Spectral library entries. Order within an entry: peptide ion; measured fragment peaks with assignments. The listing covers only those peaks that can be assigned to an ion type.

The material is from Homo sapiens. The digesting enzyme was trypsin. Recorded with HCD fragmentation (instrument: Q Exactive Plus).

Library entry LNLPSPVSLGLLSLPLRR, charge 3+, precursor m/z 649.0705
157.097[2] = internal-PS-CO
175.119[4] = y1+
183.149[2] = internal-LP-CO
185.091[3] = internal-PS
200.140[3] = a2+
211.108[6] = b2-NH3+
211.146[1] = internal-LP
228.134[42] = b2+
341.218[4] = b3+
512.832[1] = y9++
535.667[5] = y15+++
573.361[1] = y16+++
662.422[1] = y12++
710.955[15] = y13++
754.471[14] = y14++
793.993[2] = y15-H2O++
794.489[4] = y15-NH3++
802.996[100] = y15++
859.540[13] = y16++
916.563[3] = y17++
Confidence: 0.99

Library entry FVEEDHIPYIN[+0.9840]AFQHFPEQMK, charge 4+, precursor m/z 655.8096
110.071[18] = imm(H)
120.081[100] = imm(F)
129.101[7] = y1-H2O+
136.076[33] = imm(Y)
147.113[8] = y1+
219.149[67] = a2+
247.144[12] = b2+
261.124[15] = y2-NH3+
278.155[7] = y2+
379.163[7] = b6++
435.704[6] = b7++
458.721[6] = y7++
511.177[16] = internal-EEDH
584.273[9] = y14+++
631.801[12] = y10++
632.308[39] = y5+
689.316[16] = y11++
729.323[9] = a6+
745.856[16] = y12++
757.314[15] = b6+
779.379[17] = y6+
792.037[17] = y19+++
827.385[7] = y13++
852.378[6] = b7-H2O+
867.409[7] = y14-NH3++
870.396[13] = b7+
875.920[32] = y14++
876.415[45] = y14++ isotope
916.430[12] = y7+
1112.503[6] = b9-H2O+
1377.621[10] = y11+
Confidence: 0.98

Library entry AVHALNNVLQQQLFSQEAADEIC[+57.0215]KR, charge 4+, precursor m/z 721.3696
110.071[14] = imm(H)
120.081[42] = imm(F)
175.119[15] = y1+
242.150[22] = internal-LQ
257.125[20] = internal-QQ
352.178[15] = b7-NH3++
360.693[25] = b7++
379.207[18] = b4+
410.227[30] = b8++
413.214[12] = internal-ALNN
606.337[13] = b6+
653.807[32] = y11++
705.374[19] = y5+
727.344[73] = y12++
783.882[44] = y13++
819.447[100] = b8+
839.398[25] = y14-NH3++
847.912[33] = y14++
891.438[24] = y7+
902.943[15] = y15-H2O++
903.430[37] = y15-NH3++
911.941[38] = y15++
932.531[35] = b9+
962.468[28] = y8+
966.965[14] = y16-H2O++
967.461[45] = y16-NH3++
975.971[33] = y16++
1032.515[30] = y17++
1060.587[15] = b10+
1091.516[23] = y9+
1306.603[29] = y11+
1453.677[18] = y12+
Confidence: 0.99